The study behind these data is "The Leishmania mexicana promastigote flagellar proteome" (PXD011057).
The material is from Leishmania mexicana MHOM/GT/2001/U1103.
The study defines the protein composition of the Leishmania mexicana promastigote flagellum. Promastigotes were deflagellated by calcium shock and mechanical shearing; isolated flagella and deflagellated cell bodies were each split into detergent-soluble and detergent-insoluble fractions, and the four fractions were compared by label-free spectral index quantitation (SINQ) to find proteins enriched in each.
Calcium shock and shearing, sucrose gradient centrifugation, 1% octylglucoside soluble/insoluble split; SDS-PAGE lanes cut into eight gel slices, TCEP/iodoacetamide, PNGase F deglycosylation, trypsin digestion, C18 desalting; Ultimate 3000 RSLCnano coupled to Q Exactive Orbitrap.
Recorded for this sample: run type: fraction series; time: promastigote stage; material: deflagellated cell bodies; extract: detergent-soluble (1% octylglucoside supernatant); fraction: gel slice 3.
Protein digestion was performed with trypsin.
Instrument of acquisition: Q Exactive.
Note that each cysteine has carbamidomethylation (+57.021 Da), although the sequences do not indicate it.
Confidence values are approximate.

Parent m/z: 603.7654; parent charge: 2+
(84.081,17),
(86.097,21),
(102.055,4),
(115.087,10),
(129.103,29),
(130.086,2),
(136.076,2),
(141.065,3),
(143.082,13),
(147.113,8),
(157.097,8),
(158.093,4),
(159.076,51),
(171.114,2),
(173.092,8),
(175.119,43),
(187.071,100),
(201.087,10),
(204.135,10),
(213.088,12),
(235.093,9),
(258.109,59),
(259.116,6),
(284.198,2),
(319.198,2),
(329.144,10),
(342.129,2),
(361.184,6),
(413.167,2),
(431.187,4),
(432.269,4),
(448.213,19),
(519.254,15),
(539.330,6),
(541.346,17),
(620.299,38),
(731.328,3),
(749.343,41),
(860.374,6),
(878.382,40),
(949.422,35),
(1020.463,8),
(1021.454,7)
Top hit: DAAAEETASGER, probability 0.99
Modified residues: none
Chemical formula: C46H75N15O23
Theoretical neutral mass: 1205.5160 Da
Precursor error: +0.2 ppm
Share of listed intensity explained: 76%
Measured neutral mass: 1205.516 Da
Order taken from the database: D1-A2, G10-E11
Fragment assignments:
  187.071 b2
  258.109 b3
  159.076 a2
  175.119 y1
  749.343 y7
  878.382 y8
  620.299 y6
  949.422 y9
  448.213 y4
  519.254 y5
  143.082 internal AA
  329.144 b4
  115.087 internal AA-CO
  201.087 internal AE
  1020.463 y10
  173.092 internal TA
  860.374 y8-H2O
  361.184 y3
  158.093 y1-NH3
  102.055 E immonium
  431.187 y4-NH3
  731.328 y7-H2O